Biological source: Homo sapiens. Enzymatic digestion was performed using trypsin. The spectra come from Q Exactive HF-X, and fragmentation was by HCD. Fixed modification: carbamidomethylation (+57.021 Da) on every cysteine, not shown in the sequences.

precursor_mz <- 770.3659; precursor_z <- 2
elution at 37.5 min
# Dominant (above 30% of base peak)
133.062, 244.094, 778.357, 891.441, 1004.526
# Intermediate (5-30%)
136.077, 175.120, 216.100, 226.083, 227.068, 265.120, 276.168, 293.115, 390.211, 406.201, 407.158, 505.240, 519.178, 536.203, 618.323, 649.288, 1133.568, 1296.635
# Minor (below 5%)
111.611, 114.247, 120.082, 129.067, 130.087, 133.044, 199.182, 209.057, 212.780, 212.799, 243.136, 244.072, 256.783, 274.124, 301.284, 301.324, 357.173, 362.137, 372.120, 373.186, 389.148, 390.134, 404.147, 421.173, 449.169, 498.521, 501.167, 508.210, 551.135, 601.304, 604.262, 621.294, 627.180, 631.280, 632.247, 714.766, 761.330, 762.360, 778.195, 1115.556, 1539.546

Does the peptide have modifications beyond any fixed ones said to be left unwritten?
No modification to report.

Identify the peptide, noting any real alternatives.
DQYELLCLDNTR
Estimated confidence: almost certain, 99%

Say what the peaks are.
- 133.04: immonium C(cam)
- 136.08: immonium Y
- 175.12: y1+
- 216.10: a2+
- 226.08: b2-H2O+
- 227.07: b2-NH3+
- 243.14: internal EL
- 244.09: b2+
- 265.12: internal YE-CO
- 274.12: internal LC
- 276.17: y2+
- 293.12: internal YE
- 373.19: y3-NH3+
- 389.15: b3-H2O+
- 390.13: b3-NH3+
- 390.21: y3+
- 406.20: internal YEL
- 407.16: b3+
- 421.17: internal QYE
- 505.24: y4+
- 508.21: a4+
- 519.18: b4-NH3+
- 536.20: b4+
- 601.30: y5-NH3+
- 618.32: y5+
- 621.29: a5+
- 631.28: b5-H2O+
- 649.29: b5+
- 761.33: y6-NH3+
- 778.36: y6+
- 891.44: y7+
- 1004.53: y8+
- 1115.56: y9-H2O+
- 1133.57: y9+
- 1296.64: y10+

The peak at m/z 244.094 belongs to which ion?
The peak at m/z 244.094 is b2+: the first 2 residues (DQ), charge 1+.

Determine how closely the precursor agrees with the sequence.
Error in ppm: +8.9 (calculated m/z 770.3590).

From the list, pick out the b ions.
b2, b3, b4 and b5.

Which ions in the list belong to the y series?
y1, y2, y3, y4, y5, y6, y7, y8, y9 and y10.